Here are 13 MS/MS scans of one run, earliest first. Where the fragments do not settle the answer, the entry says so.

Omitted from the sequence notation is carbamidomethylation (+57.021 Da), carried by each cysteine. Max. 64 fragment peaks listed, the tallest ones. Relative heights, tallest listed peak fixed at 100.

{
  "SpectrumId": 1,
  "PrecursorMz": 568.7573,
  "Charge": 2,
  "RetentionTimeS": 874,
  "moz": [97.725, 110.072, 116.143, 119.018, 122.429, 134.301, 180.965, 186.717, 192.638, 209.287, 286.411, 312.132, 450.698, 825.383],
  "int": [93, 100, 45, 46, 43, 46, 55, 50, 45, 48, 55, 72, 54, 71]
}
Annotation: imm(H) 110.072, b3 312.132, y7 825.383
Likeliest peptide: SSHPTDNKHN [uncertain]

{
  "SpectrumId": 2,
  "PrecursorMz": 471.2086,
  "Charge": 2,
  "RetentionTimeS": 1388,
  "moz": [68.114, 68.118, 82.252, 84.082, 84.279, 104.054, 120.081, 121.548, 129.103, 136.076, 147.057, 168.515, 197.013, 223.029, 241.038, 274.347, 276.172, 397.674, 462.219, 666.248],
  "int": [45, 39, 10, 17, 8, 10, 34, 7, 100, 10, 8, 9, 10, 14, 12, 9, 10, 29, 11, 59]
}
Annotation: imm(K-NH3) 84.082, imm(F) 120.081, b2 276.172, y6²⁺ 397.674, y5 666.248
Likeliest peptide: FKCNCGR [probable]

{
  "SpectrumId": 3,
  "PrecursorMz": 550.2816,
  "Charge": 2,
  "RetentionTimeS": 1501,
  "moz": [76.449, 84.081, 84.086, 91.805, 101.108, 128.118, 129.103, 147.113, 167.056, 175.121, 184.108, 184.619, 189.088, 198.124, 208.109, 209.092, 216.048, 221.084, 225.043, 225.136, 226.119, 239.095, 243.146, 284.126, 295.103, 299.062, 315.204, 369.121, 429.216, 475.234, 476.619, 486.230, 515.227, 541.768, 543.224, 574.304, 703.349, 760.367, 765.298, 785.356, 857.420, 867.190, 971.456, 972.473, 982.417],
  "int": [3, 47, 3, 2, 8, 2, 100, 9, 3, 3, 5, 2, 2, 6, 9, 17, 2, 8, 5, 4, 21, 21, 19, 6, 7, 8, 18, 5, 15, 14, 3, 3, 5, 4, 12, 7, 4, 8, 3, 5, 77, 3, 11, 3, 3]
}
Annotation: imm(K-NH3) 84.081, a1 101.108, y1-H2O 129.103, y1 147.113, b2-H2O 225.136, b2-NH3 226.119, b2 243.146, internal PGE 284.126, y3 315.204, y8²⁺ 429.216, y4 475.234, y9²⁺ 486.230, precursor-NH3²⁺ 541.768, internal PGEVC 543.224, y5 574.304, y6 703.349, y7 760.367, b7 785.356, y8 857.420, y9 971.456
Likeliest peptide: KNPGEVCPAK [secure]

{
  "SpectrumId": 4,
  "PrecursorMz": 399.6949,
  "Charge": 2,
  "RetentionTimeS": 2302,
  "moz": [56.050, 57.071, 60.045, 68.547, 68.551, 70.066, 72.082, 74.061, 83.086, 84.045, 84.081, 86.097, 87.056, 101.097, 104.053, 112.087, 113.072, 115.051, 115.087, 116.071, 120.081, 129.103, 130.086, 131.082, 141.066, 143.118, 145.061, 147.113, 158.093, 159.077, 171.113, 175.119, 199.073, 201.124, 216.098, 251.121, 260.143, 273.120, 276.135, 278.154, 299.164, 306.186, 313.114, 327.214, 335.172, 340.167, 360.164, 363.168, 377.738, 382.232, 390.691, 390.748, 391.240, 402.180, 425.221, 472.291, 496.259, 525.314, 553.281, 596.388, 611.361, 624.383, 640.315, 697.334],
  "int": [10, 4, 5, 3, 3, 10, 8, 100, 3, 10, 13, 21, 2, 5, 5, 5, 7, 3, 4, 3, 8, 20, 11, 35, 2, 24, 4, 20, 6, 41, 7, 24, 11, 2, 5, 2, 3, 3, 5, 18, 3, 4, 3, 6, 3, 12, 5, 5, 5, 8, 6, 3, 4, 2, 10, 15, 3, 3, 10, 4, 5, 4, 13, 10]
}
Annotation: imm(S) 60.045, a1 74.061, imm(K-NH3) 84.081, imm(M) 104.053, imm(F) 120.081, y1-H2O 129.103, y1-NH3 130.086, a2 131.082, b2-H2O 141.066, internal GS 145.061, y1 147.113, b2 159.077, internal SGA 216.098, y2-H2O 260.143, internal GSGA 273.120, internal GAF 276.135, y2 278.154, y7-H2O²⁺ 340.167, internal SGAF 363.168, precursor-H2O²⁺ 390.691, y3 425.221, y4 496.259, y5 553.281, y6 640.315, y7 697.334
Likeliest peptide: TGSGAFMK [secure]
Likely interfering peptide: GIRPTVR (2+, m/z 399.75): b2 171.113, y1 175.119, b3 327.214, y4 472.291, b5 525.314, b6 624.383

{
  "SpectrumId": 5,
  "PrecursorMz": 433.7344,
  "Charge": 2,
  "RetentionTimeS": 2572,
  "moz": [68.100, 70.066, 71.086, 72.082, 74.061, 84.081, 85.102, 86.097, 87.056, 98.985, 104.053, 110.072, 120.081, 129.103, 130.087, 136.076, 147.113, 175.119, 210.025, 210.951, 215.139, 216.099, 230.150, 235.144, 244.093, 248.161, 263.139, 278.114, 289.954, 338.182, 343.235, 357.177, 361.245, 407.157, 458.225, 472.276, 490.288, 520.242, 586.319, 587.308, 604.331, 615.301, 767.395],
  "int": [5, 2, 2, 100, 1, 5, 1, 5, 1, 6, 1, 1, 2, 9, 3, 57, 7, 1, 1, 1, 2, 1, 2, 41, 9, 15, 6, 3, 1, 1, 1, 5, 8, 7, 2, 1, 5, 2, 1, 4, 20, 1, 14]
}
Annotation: imm(V) 72.082, imm(T) 74.061, imm(K-NH3) 84.081, imm(L/I) 86.097, imm(N) 87.056, y1-H2O 129.103, y1-NH3 130.087, imm(Y) 136.076, y1 147.113, internal LT 215.139, internal NE-CO 216.099, y2-H2O 230.150, a2 235.144, internal NE 244.093, y2 248.161, b2 263.139, internal YN 278.114, y3-H2O 343.235, internal NEL 357.177, y3 361.245, internal YNE 407.157, internal NELT 458.225, y4-H2O 472.276, y4 490.288, internal YNEL 520.242, y5-H2O 586.319, y5-NH3 587.308, y5 604.331, y6 767.395
Likeliest peptide: VYNELTK [secure]

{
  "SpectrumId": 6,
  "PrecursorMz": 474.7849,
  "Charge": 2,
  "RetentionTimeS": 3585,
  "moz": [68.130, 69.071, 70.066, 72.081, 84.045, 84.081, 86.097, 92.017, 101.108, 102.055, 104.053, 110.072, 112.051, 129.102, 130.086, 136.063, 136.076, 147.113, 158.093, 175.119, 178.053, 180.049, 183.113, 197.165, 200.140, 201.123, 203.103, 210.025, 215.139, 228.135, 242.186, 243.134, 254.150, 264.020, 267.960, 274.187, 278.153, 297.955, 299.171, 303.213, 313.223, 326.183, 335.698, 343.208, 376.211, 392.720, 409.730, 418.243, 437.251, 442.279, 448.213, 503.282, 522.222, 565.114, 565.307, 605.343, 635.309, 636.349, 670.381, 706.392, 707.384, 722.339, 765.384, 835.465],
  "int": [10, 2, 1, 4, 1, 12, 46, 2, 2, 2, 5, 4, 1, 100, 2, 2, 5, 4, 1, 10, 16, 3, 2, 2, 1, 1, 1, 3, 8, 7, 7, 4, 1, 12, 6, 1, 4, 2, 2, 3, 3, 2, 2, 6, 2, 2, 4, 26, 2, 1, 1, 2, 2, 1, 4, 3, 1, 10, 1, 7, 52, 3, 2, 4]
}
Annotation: imm(V) 72.081, imm(Q-NH3) 84.045, imm(K-NH3) 84.081, imm(L/I) 86.097, imm(K) 101.108, imm(Y) 136.076, y1-NH3 158.093, y1 175.119, internal KA 200.140, b2 242.186, y2 274.187, b3 313.223, y7-NH3²⁺ 409.730, y7²⁺ 418.243, y3 437.251, y4 565.307, y5 636.349, y6 707.384
Likeliest peptide: IKAAQYVR [secure]

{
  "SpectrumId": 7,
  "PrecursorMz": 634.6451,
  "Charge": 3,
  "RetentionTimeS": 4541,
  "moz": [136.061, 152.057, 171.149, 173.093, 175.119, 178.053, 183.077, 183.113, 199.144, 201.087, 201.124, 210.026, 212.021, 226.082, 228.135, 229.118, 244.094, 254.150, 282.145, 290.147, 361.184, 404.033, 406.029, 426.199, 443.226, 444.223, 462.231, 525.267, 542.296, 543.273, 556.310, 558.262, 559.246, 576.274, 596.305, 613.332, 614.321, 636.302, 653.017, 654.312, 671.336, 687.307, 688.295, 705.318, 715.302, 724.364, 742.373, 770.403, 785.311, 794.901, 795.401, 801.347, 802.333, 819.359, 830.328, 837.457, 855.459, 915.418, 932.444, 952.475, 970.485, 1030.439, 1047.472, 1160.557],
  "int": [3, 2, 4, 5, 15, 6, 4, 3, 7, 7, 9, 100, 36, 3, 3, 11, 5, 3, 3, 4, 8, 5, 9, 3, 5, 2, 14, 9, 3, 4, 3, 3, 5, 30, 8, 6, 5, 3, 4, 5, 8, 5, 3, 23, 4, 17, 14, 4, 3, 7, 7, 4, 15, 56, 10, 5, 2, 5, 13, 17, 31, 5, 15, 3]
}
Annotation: a2 173.093, y1 175.119, b2-H2O 183.077, b2 201.087, internal LD-CO 201.124, internal NE-H2O 226.082, internal IN 228.135, internal LD 229.118, internal NE 244.094, b3-H2O 282.145, y2 290.147, y3 361.184, internal KDAQ 443.226, y4-H2O 444.223, y4 462.231, b5-H2O 525.267, b5 543.273, y5-H2O 558.262, y5-NH3 559.246, y5 576.274, b6-H2O 596.305, b6 614.321, y11-NH3²⁺ 636.302, y6-H2O 687.307, y6-NH3 688.295, y6 705.318, b7-H2O 724.364, b7 742.373, y7-H2O 801.347, y7-NH3 802.333, y7 819.359, b8 855.459, y8-NH3 915.418, y8 932.444, b9-H2O 952.475, b9 970.485, y9-NH3 1030.439, y9 1047.472, y10 1160.557
Likeliest peptide: EAVKDAQLDINENTADR [secure]

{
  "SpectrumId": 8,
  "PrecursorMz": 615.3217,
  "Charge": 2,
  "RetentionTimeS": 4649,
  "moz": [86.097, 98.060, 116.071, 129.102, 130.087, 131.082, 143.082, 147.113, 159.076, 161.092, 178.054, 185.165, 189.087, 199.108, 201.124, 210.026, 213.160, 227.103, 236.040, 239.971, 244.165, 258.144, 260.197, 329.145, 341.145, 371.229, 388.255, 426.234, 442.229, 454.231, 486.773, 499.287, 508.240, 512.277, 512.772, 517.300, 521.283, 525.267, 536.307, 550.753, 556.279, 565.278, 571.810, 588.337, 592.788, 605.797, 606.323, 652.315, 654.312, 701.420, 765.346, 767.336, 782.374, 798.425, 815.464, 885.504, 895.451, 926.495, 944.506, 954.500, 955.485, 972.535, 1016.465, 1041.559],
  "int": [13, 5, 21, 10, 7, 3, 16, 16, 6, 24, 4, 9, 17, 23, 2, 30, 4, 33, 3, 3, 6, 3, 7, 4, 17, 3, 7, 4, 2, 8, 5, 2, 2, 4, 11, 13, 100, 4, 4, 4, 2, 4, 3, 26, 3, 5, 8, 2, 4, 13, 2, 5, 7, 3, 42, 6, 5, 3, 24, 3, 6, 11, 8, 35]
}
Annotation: imm(L/I) 86.097, y1-H2O 129.102, y1-NH3 130.087, y1 147.113, a2 161.092, b2 189.087, internal TP 199.108, internal PE 227.103, a3 258.144, y2 260.197, internal AEQ 329.145, internal PEN 341.145, y3-NH3 371.229, y3 388.255, internal LAEQ 442.229, internal PENL 454.231, y4-H2O 499.287, y9-H2O²⁺ 512.277, y9-NH3²⁺ 512.772, y4 517.300, y9²⁺ 521.283, internal PENLA 525.267, y10²⁺ 571.810, y5 588.337, precursor-H2O²⁺ 606.323, internal PENLAE 654.312, y6 701.420, y7 815.464, y8-H2O 926.495, y8 944.506, y9 1041.559
Likeliest peptide: STPENLAEQIK [secure]

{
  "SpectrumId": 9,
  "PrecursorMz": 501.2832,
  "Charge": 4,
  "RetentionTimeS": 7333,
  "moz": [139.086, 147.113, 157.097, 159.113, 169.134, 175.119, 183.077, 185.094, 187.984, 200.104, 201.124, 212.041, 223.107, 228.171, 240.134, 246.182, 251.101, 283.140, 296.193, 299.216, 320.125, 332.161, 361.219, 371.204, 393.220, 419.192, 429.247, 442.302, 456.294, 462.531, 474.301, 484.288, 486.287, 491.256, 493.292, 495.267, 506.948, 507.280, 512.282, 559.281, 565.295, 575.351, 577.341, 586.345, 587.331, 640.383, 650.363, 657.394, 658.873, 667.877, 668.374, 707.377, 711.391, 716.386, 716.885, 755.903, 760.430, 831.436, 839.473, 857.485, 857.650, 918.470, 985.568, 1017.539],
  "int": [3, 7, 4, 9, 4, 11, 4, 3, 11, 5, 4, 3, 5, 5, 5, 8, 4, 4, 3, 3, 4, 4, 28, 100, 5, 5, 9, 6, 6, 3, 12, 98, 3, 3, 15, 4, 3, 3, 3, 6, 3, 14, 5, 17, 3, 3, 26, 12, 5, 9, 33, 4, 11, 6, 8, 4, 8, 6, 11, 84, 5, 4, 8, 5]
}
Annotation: internal PS-CO 157.097, y1 175.119, internal PS 185.094, internal IS 201.124, internal SY-CO 223.107, internal VK 228.171, internal SY 251.101, internal PGQ 283.140, y3 361.219, b3 371.204, y8²⁺ 429.247, y4-H2O 456.294, y4 474.301, b4 484.288, y9²⁺ 493.292, y14³⁺ 506.948, y14³⁺ isotope 507.280, y5 575.351, y11-H2O²⁺ 577.341, y11²⁺ 586.345, b12²⁺ 650.363, y12-H2O²⁺ 658.873, y12²⁺ 667.877, b6 668.374, y13²⁺ 711.391, b14-H2O²⁺ 755.903, y7 760.430, b7 831.436, y8-H2O 839.473, y8 857.485, b8 918.470, y9 985.568, b9 1017.539
Likeliest peptide: RVDIPSYSVKPGQTISVR [secure]

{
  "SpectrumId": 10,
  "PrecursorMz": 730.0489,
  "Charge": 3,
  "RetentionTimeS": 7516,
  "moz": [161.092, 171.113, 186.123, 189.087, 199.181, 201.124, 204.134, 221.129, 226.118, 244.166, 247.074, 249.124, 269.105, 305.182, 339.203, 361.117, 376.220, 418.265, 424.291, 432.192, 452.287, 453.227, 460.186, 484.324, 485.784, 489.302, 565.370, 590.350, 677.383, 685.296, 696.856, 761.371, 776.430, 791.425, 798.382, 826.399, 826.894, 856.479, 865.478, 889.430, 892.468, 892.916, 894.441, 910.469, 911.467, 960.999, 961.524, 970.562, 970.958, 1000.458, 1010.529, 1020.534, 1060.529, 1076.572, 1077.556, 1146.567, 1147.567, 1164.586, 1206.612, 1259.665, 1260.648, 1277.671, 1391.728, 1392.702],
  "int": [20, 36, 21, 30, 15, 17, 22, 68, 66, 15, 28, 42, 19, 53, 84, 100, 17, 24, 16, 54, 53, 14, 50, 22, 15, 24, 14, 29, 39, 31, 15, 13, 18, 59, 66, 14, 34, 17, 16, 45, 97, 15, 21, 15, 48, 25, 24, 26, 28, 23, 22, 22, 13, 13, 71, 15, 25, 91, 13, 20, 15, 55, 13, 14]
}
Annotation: internal ST-CO 161.092, internal LG 171.113, internal ST 189.087, y4-NH3²⁺ 201.124, internal PQ 226.118, b2 247.074, y3 305.182, internal PQL 339.203, b3 361.117, y4 418.265, a4 432.192, internal PQLI 452.287, b4 460.186, y5 489.302, internal PQLIL 565.370, y6 590.350, y7 677.383, b6 685.296, y8 791.425, b7 798.382, y9 892.468, b8-NH3 894.441, b8 911.467, y10 1020.534, y11-NH3 1060.529, y11 1077.556, y12-H2O 1146.567, y12-NH3 1147.567, y12 1164.586, y13-H2O 1259.665, y13-NH3 1260.648, y13 1277.671
Likeliest peptide: MDNVPQLILSGQTNSTALGTK [secure]

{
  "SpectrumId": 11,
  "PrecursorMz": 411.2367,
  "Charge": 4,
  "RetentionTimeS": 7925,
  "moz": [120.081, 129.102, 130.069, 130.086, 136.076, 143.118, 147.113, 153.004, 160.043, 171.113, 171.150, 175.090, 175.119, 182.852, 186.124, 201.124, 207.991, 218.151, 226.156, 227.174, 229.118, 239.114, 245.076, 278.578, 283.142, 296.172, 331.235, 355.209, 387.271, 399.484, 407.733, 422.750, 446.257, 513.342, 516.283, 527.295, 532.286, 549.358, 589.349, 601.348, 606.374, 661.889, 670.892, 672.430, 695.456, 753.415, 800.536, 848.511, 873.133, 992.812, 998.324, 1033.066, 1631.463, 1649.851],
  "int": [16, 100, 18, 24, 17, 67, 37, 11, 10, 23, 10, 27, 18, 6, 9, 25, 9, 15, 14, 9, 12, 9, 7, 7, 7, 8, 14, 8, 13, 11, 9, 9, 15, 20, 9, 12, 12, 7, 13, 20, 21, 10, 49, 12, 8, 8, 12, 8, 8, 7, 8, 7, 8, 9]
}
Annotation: y1-H2O 129.102, y1-NH3 130.086, y1 147.113, a2 175.090, y2-NH3 201.124, y2 218.151, y3 331.235, y4 446.257, y9²⁺ 513.342, y11²⁺ 606.374, y12-H2O²⁺ 661.889, y12²⁺ 670.892, y6 672.430, y7 800.536
Likeliest peptide: MAVEDAPKKLIDIAK [secure]

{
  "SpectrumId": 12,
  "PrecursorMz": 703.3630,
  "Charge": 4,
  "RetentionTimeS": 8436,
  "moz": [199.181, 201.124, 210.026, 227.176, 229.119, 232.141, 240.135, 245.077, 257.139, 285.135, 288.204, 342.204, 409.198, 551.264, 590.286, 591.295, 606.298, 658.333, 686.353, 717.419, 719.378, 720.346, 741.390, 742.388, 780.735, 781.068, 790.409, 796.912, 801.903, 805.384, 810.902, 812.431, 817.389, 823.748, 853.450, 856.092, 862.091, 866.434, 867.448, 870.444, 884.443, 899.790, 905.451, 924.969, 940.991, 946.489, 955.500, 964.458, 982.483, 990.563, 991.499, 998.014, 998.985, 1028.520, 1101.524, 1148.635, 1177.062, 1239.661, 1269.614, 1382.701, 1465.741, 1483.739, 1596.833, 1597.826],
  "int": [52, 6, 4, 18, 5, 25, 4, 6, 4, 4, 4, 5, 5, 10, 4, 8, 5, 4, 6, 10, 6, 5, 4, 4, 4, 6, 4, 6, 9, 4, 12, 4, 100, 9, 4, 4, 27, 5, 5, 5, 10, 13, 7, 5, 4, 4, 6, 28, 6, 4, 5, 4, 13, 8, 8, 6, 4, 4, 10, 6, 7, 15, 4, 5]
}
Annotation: a2 199.181, internal LD-CO 201.124, b2 227.176, internal LD 229.119, y2 232.141, internal DE 245.077, internal HF-CO 257.139, internal HF 285.135, b3 342.204, y7²⁺ 409.198, y9²⁺ 551.264, y5 591.295, y11²⁺ 658.333, y6 720.346, y21³⁺ 780.735, y21³⁺ isotope 781.068, y7 817.389, y22³⁺ 823.748, y23³⁺ 862.091, y24³⁺ 899.790, y8 964.458, y18²⁺ 1028.520, y9 1101.524
Likeliest peptide: ILDEANVPVRSVSDLTHFPEIMDGR [probable]

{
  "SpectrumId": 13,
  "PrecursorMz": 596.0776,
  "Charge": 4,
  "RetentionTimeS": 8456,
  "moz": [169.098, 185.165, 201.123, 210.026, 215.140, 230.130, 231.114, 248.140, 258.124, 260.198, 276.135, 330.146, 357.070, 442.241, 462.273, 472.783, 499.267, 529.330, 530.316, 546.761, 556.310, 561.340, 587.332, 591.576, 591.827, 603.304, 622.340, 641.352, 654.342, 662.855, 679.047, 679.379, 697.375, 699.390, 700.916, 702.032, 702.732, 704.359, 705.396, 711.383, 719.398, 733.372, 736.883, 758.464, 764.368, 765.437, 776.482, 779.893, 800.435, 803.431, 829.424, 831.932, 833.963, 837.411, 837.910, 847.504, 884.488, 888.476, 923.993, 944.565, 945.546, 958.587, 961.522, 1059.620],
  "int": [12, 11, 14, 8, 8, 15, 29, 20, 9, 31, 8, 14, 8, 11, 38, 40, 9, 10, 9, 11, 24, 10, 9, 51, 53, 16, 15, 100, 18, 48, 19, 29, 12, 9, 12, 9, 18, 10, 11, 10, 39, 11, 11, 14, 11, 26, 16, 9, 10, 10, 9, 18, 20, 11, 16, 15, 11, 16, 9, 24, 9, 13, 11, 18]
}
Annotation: internal VT 201.123, a2 248.140, b2-H2O 258.124, y2 260.198, b2 276.135, b3-NH3 330.146, b4-H2O 442.241, b5-H2O 499.267, y9²⁺ 530.316, b10-H2O²⁺ 546.761, y14³⁺ 556.310, precursor-H2O⁴⁺ 591.576, precursor-NH3⁴⁺ 591.827, b11-H2O²⁺ 603.304, y16³⁺ 622.340, y17³⁺ 641.352, y18³⁺ 679.047, y18³⁺ isotope 679.379, b7-H2O 697.375, y12²⁺ 700.916, y19³⁺ 702.732, y6 758.464, y13²⁺ 765.437, b15-H2O²⁺ 803.431, y14²⁺ 833.963, y15²⁺ 884.488, y16-H2O²⁺ 923.993, y8 958.587, y17²⁺ 961.522, y9 1059.620
Likeliest peptide: QFALGPTHEELVTSIVRNELK [secure]

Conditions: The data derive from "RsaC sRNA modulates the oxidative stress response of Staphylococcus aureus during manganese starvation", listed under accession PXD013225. Biological source: Staphylococcus aureus. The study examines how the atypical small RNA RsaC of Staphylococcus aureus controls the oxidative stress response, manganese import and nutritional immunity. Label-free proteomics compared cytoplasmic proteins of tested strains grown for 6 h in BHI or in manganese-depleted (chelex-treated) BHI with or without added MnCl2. Conditions of this sample: material: cytoplasmic proteins; method: label-free nanoLC-MS/MS. The digest was prepared with trypsin.